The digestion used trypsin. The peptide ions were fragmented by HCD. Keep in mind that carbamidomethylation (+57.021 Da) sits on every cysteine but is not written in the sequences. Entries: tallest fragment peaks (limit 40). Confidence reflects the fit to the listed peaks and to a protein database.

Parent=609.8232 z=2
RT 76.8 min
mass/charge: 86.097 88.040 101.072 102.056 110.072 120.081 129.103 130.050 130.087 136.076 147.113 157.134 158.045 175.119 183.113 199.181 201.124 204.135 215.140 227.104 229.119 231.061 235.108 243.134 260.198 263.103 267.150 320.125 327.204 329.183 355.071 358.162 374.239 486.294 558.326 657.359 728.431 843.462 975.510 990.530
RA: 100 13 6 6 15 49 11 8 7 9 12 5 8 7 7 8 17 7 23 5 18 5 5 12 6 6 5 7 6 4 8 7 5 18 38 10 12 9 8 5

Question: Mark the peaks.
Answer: y1 +K 147.11, y2 +G 204.14, y4 +GI 374.24, y6 +PS 558.33, y8 +GL 728.43, y9 +D 843.46, y10 +F 990.53, b2 +LD 229.12, y1-H2O 129.10, y1-NH3 130.09, y7-H2O++ 327.20, a2 201.12, int. DF-CO 235.11, int. DF 263.10, int. FDG 320.13, imm. L/I 86.10, imm. D 88.04, imm. F 120.08

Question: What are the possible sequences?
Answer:
1. LDFDGLPSGIGK (99%)

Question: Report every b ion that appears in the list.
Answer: b2.

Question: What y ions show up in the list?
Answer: y1, y2, y4, y6, y8, y9 and y10.

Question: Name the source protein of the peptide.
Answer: Protein flightless-1 homolog (FLII, Q13045), residues 304 to 315.

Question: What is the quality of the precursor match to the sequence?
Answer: Calculated m/z: 609.8219; error: +2.2 ppm.